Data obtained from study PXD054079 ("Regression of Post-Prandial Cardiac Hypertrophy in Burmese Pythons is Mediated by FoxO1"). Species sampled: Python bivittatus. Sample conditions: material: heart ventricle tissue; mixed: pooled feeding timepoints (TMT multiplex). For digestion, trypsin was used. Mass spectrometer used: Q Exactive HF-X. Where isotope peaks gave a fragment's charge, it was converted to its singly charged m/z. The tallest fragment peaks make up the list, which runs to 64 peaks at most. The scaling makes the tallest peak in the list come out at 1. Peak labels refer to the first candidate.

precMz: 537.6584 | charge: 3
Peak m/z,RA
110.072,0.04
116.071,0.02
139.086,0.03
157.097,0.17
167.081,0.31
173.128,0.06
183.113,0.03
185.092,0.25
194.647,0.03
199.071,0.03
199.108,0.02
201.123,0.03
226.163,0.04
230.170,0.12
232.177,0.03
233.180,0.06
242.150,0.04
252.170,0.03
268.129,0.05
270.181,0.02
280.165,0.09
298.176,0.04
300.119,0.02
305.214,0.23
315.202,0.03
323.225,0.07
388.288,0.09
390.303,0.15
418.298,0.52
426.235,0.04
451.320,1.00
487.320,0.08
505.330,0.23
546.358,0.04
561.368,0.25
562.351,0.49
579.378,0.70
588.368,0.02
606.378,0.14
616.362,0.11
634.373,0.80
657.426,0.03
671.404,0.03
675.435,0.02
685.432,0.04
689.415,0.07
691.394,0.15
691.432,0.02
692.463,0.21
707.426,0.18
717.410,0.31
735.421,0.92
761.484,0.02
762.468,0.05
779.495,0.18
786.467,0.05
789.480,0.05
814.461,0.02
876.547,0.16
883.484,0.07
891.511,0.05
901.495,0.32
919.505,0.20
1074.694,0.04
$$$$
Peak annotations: 451.320 -> y1 +K[TMTpro]; 226.163 -> y1^2+; 579.378 -> y2 +Q; 692.463 -> y3 +L; 779.495 -> y4 +S; 876.547 -> y5 +P; 418.298 -> b1 +[TMTpro]-I; 505.330 -> b2 +S; 634.373 -> b3 +E; 735.421 -> b4 +T; 919.505 -> b6 +PS; 561.368 -> y2-18; 562.351 -> y2-17; 675.435 -> y3-17; 761.484 -> y4-18; 762.468 -> y4-17; 487.320 -> b2-18; 616.362 -> b3-18; 717.410 -> b4-18; 814.461 -> b5-18; 901.495 -> b6-18; 390.303 -> a1; 606.378 -> a3; 707.426 -> a4; 891.511 -> a6; 157.097 -> internal-PS-28; 167.081 -> internal-PS-18; 173.128 -> internal-SL-28; 183.113 -> internal-SL-18; 185.092 -> internal-PS; 199.108 -> internal-TP; 201.123 -> internal-SL; 242.150 -> internal-LQ; 280.165 -> internal-PSL-18; 298.176 -> internal-PSL; 426.235 -> internal-PSLQ; 305.214 -> tag ion
Plausible peptides:
#1 [TMTpro]-ISETPSLQK[TMTpro] (prob. 99%)
Calculated monoisotopic mass: 1609.9536 Da; Precursor mass error: -0.2 ppm; Explained intensity: 87%